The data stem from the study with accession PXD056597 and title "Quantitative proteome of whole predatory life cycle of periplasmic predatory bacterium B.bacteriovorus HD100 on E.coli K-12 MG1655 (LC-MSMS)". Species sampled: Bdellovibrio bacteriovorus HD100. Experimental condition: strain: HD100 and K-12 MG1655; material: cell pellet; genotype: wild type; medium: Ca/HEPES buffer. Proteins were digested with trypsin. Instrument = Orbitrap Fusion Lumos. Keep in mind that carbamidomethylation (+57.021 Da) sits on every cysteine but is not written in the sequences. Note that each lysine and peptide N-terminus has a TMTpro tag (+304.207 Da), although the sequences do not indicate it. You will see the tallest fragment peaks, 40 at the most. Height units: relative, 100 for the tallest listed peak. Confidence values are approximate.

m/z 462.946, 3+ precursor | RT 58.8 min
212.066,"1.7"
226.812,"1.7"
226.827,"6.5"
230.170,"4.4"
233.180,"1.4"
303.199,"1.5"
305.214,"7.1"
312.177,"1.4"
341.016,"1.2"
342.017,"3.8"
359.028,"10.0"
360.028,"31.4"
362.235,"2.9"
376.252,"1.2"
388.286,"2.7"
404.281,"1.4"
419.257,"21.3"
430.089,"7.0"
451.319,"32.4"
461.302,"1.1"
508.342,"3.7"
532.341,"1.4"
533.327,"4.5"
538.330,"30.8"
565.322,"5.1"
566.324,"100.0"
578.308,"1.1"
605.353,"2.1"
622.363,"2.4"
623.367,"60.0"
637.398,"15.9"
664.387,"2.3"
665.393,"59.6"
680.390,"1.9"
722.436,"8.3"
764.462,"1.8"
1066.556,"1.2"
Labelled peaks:
m/z 451.319: y1+
m/z 623.367: y3+
m/z 722.436: y4+
m/z 362.235: b1+
m/z 419.257: b2+
m/z 566.324: b3+
m/z 665.393: b4+
m/z 764.462: b5+
m/z 605.353: y3-H2O+
m/z 538.330: a3+
m/z 637.398: a4+
m/z 305.214: tag ion
Likeliest peptide: GGFVVGDK (99%)
Elemental formula: C51[13C]14H105N11[15N]4O17
Theoretical neutral mass: 1385.8164 Da
Share of listed intensity explained: 77%
Bond coverage: 6 of 7
Organism: Bdellovibrio bacteriovorus
Residues whose order the peaks leave open: G6-D7